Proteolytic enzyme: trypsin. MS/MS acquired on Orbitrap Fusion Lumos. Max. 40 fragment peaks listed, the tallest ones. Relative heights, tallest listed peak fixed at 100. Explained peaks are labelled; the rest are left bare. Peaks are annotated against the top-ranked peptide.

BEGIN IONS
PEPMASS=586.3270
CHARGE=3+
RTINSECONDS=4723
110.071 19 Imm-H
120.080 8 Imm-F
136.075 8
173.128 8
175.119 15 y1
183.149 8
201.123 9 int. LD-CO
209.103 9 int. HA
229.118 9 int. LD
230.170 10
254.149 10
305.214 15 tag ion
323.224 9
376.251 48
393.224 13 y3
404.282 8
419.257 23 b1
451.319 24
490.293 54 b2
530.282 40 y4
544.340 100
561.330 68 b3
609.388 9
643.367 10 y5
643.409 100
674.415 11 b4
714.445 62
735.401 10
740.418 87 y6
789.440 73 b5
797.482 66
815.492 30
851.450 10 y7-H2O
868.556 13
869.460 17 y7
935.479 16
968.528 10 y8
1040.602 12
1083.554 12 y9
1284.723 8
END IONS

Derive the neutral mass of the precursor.
The neutral mass is 1755.959 Da, from (m/z − 1.00728) × 3.

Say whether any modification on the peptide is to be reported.
Yes, the following: a TMTpro tag on the N-terminus.

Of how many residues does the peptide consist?
13 residues.

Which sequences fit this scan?
(+304.21)-NAALDVEPIHAFR
Assignment confidence: 0.99

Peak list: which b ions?
b1, b2, b3, b4 and b5.

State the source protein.
Striatin-4 (Strn4, P58404), residues 483 to 495.

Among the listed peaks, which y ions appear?
y1, y3, y4, y5, y6, y7, y8 and y9.